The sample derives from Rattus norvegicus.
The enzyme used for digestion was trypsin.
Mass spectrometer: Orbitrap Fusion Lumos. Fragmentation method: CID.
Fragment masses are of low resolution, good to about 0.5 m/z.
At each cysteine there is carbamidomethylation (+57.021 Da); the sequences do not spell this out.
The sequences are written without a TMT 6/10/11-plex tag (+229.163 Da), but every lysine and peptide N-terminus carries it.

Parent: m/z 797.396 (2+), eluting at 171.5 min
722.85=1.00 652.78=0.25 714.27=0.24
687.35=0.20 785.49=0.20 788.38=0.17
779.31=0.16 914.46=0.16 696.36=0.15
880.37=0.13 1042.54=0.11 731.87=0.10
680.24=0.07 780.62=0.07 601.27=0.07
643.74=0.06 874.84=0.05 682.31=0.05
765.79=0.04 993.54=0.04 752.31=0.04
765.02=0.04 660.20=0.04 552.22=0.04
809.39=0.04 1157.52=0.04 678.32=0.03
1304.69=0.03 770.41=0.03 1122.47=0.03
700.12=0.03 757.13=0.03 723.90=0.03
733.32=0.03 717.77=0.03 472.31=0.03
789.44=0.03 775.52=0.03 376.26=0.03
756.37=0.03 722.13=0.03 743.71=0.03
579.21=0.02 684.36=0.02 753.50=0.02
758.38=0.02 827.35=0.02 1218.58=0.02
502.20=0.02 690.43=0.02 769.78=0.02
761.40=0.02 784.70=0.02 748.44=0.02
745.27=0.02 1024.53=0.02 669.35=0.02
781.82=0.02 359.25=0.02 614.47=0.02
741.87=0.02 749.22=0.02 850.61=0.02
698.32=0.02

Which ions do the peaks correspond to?
552.22 is y5; 680.24 is y6 +Q; 809.39 is y7 +E; 880.37 is y8 +A; 993.54 is y9 +I; 1122.47 is y10 +E; 359.25 is b1 +E; 472.31 is b2 +I; 601.27 is b3 +E; 714.27 is b4 +I; 785.49 is b5 +A; 914.46 is b6 +E; 1042.54 is b7 +Q; 1157.52 is b8 +D; 1304.69 is b9 +M[Oxidation]; 1218.58 is y11-NH3; 696.36 is b4-H2O; 1024.53 is b7-H2O; 788.38 is prec-H2O^2+

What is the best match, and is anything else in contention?
#1 EIEIAEQDM[Oxidation]SAL (firm)